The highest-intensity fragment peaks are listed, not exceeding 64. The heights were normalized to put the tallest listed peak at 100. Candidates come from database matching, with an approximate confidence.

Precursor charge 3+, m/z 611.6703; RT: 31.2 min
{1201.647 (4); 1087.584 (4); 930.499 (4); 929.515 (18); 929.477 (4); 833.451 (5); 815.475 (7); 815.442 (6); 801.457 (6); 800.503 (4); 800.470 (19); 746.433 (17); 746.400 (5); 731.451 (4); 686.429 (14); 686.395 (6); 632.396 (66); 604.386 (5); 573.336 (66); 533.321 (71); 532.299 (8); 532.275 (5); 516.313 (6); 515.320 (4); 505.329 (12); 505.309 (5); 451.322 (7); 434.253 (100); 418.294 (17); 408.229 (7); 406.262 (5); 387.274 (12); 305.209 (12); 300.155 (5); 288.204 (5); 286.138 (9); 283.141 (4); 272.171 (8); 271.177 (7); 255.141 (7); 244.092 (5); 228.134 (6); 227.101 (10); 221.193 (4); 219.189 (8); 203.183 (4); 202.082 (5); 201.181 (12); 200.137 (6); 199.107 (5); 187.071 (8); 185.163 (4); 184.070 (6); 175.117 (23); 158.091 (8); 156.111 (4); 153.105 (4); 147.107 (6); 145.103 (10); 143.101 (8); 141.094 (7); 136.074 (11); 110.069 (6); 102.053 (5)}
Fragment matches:
- y1-NH3+, 158.09
- y1+, 175.12
- internal GE, 187.07
- internal NS, 202.08
- internal NL, 228.13
- internal EN, 244.09
- y2-NH3+, 271.18
- internal GEV, 286.14
- y2+, 288.20
- internal LGE, 300.16
- y3+, 387.27
- a1+, 406.26
- b1+, 434.25
- a2+, 505.33
- b2-H2O+, 515.32
- y4+, 516.31
- b2+, 533.32
- y5+, 573.34
- a3+, 604.39
- b3+, 632.40
- y6+, 686.43
- b4+, 746.43
- y7+, 800.47
- b5-H2O+, 815.44
- b5+, 833.45
- y8+, 929.52
- y10+, 1087.58
Candidate: [+304.2054]-EVVNSAENLGEVLR
Match probability: 0.99
Lower-ranked matches: none found
Precursor error: -3.0 ppm
Share of listed intensity explained: 68%
Bonds covered: 13 of 13
Precursor neutral mass: 1831.989 Da
Stretches of unproven order: none

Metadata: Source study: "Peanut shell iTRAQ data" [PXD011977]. Sample species: Arachis hypogaea. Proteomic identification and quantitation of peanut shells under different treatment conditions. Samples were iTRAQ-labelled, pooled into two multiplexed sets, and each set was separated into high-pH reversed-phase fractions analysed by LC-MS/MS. Conditions of this sample: run type: fraction series; material: shell; extract: high-pH reversed-phase peptide fraction; itraq channels: mixed treatment conditions. Digestion: trypsin. MS used: TripleTOF 5600.